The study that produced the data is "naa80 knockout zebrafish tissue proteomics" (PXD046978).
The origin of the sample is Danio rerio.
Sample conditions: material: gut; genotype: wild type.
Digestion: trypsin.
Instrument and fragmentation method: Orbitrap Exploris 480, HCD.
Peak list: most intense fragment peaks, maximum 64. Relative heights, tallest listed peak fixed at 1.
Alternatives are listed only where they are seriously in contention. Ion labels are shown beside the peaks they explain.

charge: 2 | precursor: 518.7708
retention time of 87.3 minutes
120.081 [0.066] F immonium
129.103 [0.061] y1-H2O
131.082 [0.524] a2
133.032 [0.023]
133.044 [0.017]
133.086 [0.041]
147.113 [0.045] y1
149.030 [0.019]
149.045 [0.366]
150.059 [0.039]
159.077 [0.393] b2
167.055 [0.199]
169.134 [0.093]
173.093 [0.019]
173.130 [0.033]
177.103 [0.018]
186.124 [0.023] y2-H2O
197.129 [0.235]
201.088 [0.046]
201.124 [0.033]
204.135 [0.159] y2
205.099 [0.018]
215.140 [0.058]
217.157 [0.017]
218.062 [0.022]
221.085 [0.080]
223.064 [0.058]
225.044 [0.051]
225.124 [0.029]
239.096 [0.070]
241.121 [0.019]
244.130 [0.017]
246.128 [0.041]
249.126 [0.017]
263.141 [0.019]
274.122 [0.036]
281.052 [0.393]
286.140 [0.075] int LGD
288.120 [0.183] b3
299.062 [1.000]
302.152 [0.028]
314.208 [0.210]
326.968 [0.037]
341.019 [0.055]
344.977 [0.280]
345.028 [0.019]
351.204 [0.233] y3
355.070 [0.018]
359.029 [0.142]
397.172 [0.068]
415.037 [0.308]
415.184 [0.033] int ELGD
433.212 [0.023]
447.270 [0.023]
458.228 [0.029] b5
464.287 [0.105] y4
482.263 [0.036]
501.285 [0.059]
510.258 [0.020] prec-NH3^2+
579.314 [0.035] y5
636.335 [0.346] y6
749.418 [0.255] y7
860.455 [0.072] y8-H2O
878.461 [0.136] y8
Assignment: SAELGDIFGK
Probability correct: 0.99
Modified residues: none | Molecular formula: C46H73N11O16 | Calculated mass: 1035.5237 Da | Precursor mass error: +3.2 ppm | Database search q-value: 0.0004 | From protein: Protein S100 (icn, Q6XG62) | Position in protein: 40-49 | Organism: Danio rerio | Precursor neutral mass: 1035.527 Da